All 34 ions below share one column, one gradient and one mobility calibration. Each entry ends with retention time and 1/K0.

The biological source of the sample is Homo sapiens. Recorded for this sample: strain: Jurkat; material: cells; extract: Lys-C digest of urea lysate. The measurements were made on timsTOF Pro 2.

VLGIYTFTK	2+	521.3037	36.1	0.839
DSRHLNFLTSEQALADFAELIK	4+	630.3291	50.2	0.907
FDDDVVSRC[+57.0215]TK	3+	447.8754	21.3	0.763
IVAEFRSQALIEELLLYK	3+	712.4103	48.0	0.948
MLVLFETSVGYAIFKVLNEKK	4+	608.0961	52.5	0.861
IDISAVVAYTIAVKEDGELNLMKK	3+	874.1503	46.9	1.105
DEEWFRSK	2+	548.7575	25.8	0.854
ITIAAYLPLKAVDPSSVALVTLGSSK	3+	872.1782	48.4	1.153
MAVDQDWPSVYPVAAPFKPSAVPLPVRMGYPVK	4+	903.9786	44.7	1.112
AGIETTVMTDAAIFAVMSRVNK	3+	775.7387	48.9	0.981
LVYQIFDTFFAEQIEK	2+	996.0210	52.1	1.141
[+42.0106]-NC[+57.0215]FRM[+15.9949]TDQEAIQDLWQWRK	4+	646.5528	36.0	0.878
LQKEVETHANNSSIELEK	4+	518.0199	20.7	0.842
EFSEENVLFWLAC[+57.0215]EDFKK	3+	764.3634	48.4	0.975
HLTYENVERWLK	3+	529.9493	32.5	0.825
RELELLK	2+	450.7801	24.8	0.818
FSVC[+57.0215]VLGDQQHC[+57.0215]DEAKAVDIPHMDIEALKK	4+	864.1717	35.7	1.048
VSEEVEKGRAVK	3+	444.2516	13.4	0.714
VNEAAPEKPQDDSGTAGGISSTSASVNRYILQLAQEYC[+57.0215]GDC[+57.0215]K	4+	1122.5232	43.3	1.228
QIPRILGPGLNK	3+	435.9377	29.7	0.733
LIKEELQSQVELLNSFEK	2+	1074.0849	40.3	1.221
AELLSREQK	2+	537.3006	17.2	0.844
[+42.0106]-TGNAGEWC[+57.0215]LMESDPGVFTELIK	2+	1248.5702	53.5	1.262
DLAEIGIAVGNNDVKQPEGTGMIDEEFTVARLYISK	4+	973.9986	46.6	1.118
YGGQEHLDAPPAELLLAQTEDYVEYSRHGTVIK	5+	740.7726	43.5	0.965
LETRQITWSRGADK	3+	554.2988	22.0	0.805
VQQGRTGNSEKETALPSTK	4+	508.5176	15.7	0.801
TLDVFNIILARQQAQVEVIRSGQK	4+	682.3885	42.6	0.910
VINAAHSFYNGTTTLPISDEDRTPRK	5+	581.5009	29.0	0.870
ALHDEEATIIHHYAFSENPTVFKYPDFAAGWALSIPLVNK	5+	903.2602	46.9	1.099
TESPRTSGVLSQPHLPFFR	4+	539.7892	35.5	0.840
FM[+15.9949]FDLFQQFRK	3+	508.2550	42.1	0.776
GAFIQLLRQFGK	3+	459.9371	41.1	0.729
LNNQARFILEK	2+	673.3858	26.9	0.926